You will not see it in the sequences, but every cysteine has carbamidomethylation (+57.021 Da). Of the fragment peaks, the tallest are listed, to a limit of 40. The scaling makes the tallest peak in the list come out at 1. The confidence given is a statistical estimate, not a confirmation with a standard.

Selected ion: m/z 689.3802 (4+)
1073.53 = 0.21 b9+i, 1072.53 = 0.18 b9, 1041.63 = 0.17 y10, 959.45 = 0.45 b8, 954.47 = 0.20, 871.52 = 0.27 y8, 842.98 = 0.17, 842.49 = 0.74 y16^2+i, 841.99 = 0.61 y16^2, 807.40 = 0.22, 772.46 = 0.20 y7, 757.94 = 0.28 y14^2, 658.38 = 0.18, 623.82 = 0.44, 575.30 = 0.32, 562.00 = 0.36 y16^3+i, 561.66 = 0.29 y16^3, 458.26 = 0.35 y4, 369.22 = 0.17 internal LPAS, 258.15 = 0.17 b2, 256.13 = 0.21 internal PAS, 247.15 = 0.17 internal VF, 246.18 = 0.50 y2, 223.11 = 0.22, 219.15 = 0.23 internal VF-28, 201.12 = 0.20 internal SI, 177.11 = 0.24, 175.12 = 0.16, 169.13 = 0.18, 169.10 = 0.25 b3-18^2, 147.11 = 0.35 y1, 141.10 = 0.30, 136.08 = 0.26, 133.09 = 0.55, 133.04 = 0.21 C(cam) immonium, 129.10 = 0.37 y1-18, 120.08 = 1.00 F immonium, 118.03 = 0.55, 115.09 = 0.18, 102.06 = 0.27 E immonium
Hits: {"KEPVFNDELPASILCGIVSVKPN(+0.98)VK": 0.90}
Monoisotopic mass: 2753.4674 Da; Species: Homo sapiens

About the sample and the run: The sample is from Homo sapiens. Recorded for this sample: method: Q Exactive, LC-MS/MS. Digestion was done with trypsin. Fragmentation by HCD.